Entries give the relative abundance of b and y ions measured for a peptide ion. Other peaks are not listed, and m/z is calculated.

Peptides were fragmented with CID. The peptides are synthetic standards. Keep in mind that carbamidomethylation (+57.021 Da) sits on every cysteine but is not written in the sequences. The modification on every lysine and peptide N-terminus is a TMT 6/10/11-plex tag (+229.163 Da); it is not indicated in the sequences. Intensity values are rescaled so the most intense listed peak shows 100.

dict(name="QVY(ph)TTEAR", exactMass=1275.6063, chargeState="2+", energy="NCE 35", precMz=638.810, mz=np.array([246.156, 289.151, 358.229, 375.199, 457.297, 460.200, 476.246, 577.294, 700.327, 801.375, 820.324, 902.422, 919.392, 1031.465, 1102.502]), intensity=np.array([83, 1, 33, 10, 16, 2, 6, 21, 10, 10, 17, 20, 35, 100, 30]), ion=["y2", "y5(2+)", "b1", "y3", "b2", "y7(2+)", "y4", "y5", "b3", "b4", "y6", "b5", "y7", "b6", "b7"])

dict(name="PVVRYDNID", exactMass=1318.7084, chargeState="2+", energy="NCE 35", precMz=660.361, mz=np.array([247.129, 327.223, 341.234, 398.185, 422.766, 426.291, 447.719, 476.199, 480.279, 497.254, 525.360, 537.301, 593.843, 639.262, 681.461, 795.363, 844.524, 894.432, 959.551, 993.500, 1073.594]), intensity=np.array([2, 1, 4, 2, 3, 8, 1, 1, 100, 15, 11, 72, 47, 15, 3, 4, 3, 5, 2, 3, 7]), ion=["y2", "b1", "b4(2+)", "y6(2+)", "b5(2+)", "b2", "y7(2+)", "y4", "b6(2+)", "y8(2+)", "b3", "b7(2+)", "b8(2+)", "y5", "b4", "y6", "b5", "y7", "b6", "y8", "b7"])

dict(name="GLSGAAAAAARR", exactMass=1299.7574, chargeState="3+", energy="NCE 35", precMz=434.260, mz=np.array([175.119, 237.151, 272.669, 287.192, 308.188, 331.220, 343.706, 379.225, 400.276, 402.257, 407.736, 451.252, 473.294, 487.308, 507.794, 544.329, 563.830, 615.366, 686.403, 757.441, 828.478, 899.515, 970.552]), intensity=np.array([40, 8, 23, 4, 42, 4, 64, 51, 8, 23, 8, 11, 28, 4, 8, 60, 100, 85, 64, 21, 6, 2, 4]), ion=["y1", "y4(2+)", "y5(2+)", "b1", "y6(2+)", "y2", "y7(2+)", "y8(2+)", "b2", "y3", "y9(2+)", "y10(2+)", "y4", "b3", "y11(2+)", "b4", "b11(2+)", "b5", "b6", "y8", "b8", "b9", "b10"])

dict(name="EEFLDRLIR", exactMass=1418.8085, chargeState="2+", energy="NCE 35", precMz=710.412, mz=np.array([288.203, 359.213, 401.287, 466.787, 488.255, 510.272, 531.309, 557.388, 566.814, 623.356, 635.324, 672.415, 748.408, 863.435, 932.568, 1019.536, 1061.610, 1132.620, 1245.704]), intensity=np.array([2, 12, 15, 2, 15, 4, 12, 57, 3, 38, 5, 5, 5, 100, 7, 2, 6, 2, 18]), ion=["y2", "b1", "y3", "y7(2+)", "b2", "b6(2+)", "y8(2+)", "y4", "b7(2+)", "b8(2+)", "b3", "y5", "b4", "b5", "y7", "b6", "y8", "b7", "b8"])

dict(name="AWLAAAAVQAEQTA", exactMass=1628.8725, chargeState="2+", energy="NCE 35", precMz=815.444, mz=np.array([301.207, 448.204, 519.241, 600.371, 647.299, 671.408, 742.445, 746.368, 884.519, 888.442, 959.479, 983.588, 1111.646, 1182.683, 1311.726, 1329.680]), intensity=np.array([13, 13, 17, 13, 57, 87, 70, 43, 65, 17, 17, 100, 35, 35, 17, 9]), ion=["b1", "y4", "y5", "b3", "y6", "b4", "b5", "y7", "b7", "y9", "y10", "b8", "b9", "b10", "b11", "y13"])

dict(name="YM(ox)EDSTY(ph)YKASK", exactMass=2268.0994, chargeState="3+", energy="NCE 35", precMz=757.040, mz=np.array([376.276, 393.234, 446.305, 463.308, 527.837, 534.345, 540.269, 649.352, 669.312, 699.875, 743.391, 784.339, 800.905, 865.426, 868.388, 871.370, 891.603, 903.907, 938.944, 947.423, 972.418, 1054.666, 1215.448, 1297.696, 1378.511, 1485.776]), intensity=np.array([20, 23, 18, 29, 31, 38, 6, 18, 13, 15, 88, 100, 27, 5, 33, 5, 10, 28, 25, 10, 6, 4, 3, 1, 2, 1]), ion=["y1", "b1", "y4(2+)", "y2", "y5(2+)", "y3", "b2", "y6(2+)", "b3", "y7(2+)", "y8(2+)", "b4", "y9(2+)", "y10(2+)", "b9(2+)", "b5", "y4", "b10(2+)", "y11(2+)", "b11(2+)", "b6", "y5", "b7", "y6", "b8", "y8"])

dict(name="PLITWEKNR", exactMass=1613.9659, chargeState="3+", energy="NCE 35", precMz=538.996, mz=np.array([175.119, 289.162, 323.714, 388.235, 440.307, 481.274, 531.798, 553.391, 588.340, 644.882, 646.420, 654.439, 663.913, 720.934, 775.462, 840.518, 961.542, 969.561, 1062.589]), intensity=np.array([10, 3, 51, 8, 23, 13, 13, 26, 18, 10, 5, 31, 21, 100, 5, 8, 3, 13, 5]), ion=["y1", "y2", "y3(2+)", "y4(2+)", "b2", "y5(2+)", "y6(2+)", "b3", "y7(2+)", "y8(2+)", "y3", "b4", "b7(2+)", "b8(2+)", "y4", "b5", "y5", "b6", "y6"])

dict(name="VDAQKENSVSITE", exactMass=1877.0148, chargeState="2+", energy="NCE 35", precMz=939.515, mz=np.array([329.239, 444.266, 515.303, 565.335, 622.356, 643.361, 665.872, 715.406, 758.922, 775.399, 815.464, 865.988, 878.410, 1000.619, 1129.662, 1235.668, 1243.705, 1330.737, 1363.727, 1429.805, 1434.764, 1549.791]), intensity=np.array([3, 26, 3, 11, 16, 5, 40, 58, 100, 2, 52, 47, 1, 4, 5, 4, 4, 2, 1, 3, 13, 4]), ion=["b1", "b2", "b3", "b6(2+)", "b7(2+)", "b4", "b8(2+)", "b9(2+)", "b10(2+)", "y12(2+)", "b11(2+)", "b12(2+)", "y8", "b5", "b6", "y9", "b7", "b8", "y10", "b9", "y11", "y12"])

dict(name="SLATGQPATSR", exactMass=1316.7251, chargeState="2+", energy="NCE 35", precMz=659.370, mz=np.array([262.151, 317.202, 363.199, 430.286, 434.236, 501.323, 531.289, 602.371, 716.369, 787.451, 817.416, 884.504, 888.453, 955.541, 1001.537, 1056.589, 1143.621]), intensity=np.array([3, 28, 3, 32, 2, 44, 40, 25, 31, 100, 44, 1, 52, 15, 29, 9, 11]), ion=["y2", "b1", "y3", "b2", "y4", "b3", "y5", "b4", "y7", "b6", "y8", "b7", "y9", "b8", "y10", "b9", "b10"])

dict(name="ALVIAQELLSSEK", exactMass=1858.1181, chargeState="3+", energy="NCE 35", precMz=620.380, mz=np.array([376.276, 453.279, 505.318, 513.360, 581.829, 592.350, 626.444, 679.382, 697.481, 792.466, 825.540, 954.582, 1067.666]), intensity=np.array([100, 2, 98, 7, 2, 76, 20, 76, 10, 17, 7, 22, 12]), ion=["y1", "y6(2+)", "y2", "b3", "y8(2+)", "y3", "b4", "y4", "b5", "y5", "b6", "b7", "b8"])